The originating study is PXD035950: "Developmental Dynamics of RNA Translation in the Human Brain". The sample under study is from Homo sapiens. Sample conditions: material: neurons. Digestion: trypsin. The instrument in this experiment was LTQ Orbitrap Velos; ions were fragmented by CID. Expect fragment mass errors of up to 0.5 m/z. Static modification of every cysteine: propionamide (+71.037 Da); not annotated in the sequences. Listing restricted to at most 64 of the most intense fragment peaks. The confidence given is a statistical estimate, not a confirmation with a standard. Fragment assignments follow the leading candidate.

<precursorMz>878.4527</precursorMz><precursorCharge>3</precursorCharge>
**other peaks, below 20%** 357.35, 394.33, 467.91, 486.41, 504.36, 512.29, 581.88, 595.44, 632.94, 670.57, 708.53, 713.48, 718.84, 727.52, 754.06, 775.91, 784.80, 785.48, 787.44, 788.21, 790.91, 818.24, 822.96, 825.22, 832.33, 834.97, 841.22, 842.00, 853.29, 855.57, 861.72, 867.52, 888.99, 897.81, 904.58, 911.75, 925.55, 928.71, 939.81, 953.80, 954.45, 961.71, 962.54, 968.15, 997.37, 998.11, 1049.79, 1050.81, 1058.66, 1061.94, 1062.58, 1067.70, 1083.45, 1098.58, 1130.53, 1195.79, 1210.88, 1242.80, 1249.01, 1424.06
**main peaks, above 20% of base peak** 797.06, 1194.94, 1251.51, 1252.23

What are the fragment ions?
| m/z | ion |
|---|---|
| 486.41 | b4 |
| 841.22 | b15(2+) |
| 897.81 | b16(2+) +L |
| 961.71 | b17(2+) +Q |
| 997.37 | b18(2+) +A |
| 1061.94 | b19(2+) +E |
| 1194.94 | b21(2+) +HE |
| 797.06 | b21(3+) |
| 1251.51 | b22(2+) +L |

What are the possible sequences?
KLEDQLQGGQLEEVILQAEHELN
Match probability: 99%
Could also be: nothing close

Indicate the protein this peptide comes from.
NADH dehydrogenase [ubiquinone] 1 alpha subcomplex subunit 5 (NDUFA5, Q16718), residues 67 to 89.